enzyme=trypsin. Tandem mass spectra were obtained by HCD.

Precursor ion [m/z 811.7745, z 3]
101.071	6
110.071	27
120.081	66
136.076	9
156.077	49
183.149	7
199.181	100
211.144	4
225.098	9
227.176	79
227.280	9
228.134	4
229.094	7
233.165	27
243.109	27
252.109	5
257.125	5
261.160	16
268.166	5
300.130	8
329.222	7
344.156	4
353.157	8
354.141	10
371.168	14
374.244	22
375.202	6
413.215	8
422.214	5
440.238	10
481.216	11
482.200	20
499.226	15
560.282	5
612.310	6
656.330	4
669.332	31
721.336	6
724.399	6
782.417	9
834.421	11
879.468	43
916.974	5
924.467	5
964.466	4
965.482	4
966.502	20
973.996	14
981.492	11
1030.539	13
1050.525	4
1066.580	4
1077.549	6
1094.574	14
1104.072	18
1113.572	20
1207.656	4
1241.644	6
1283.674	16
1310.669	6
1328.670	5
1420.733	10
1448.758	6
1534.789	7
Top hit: ILFLNNAINHGIFSPLGIQQSH
Conf.: 0.99
Modifications: none
Chemical formula: C112H173N31O30
Precursor error: +2.1 ppm
Cleavages seen: 18 of 21
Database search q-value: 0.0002
Precursor neutral mass: 2432.302 Da
Termini: one end was not made by the enzyme
Residues whose order the peaks leave open: N6-I8
Ion assignments: 156.077 (y1 +H), 243.109 (y2 +S), 371.168 (y3 +Q), 499.226 (y4 +Q), 612.310 (y5 +I), 669.332 (y6 +G), 782.417 (y7 +L), 879.468 (y8 +P), 440.238 (y8++), 966.502 (y9 +S), 1113.572 (y10 +F), 1283.674 (y12 +GI), 1420.733 (y13 +H), 1534.789 (y14 +N), 916.974 (y17++ +NAI), 973.996 (y18++ +N), 1030.539 (y19++ +L), 1104.072 (y20++ +F), 227.176 (b2 +IL), 374.244 (b3 +F), 1207.656 (b11), 225.098 (y2-H2O), 353.157 (y3-H2O), 354.141 (y3-NH3), 481.216 (y4-H2O), 482.200 (y4-NH3), 965.482 (y18-NH3++), 199.181 (a2), 183.149 (internal PL-CO), 211.144 (internal PL), 228.134 (internal LN), 229.094 (internal NN), 233.165 (internal LF-CO), 252.109 (internal NH), 257.125 (internal QQ), 261.160 (internal LF), 268.166 (internal PLG), 300.130 (internal NNA), 344.156 (internal QQS), 375.202 (internal FLN), 413.215 (internal LNNA), 422.214 (internal INHG), 101.071 (immonium Q), 110.071 (immonium H), 120.081 (immonium F)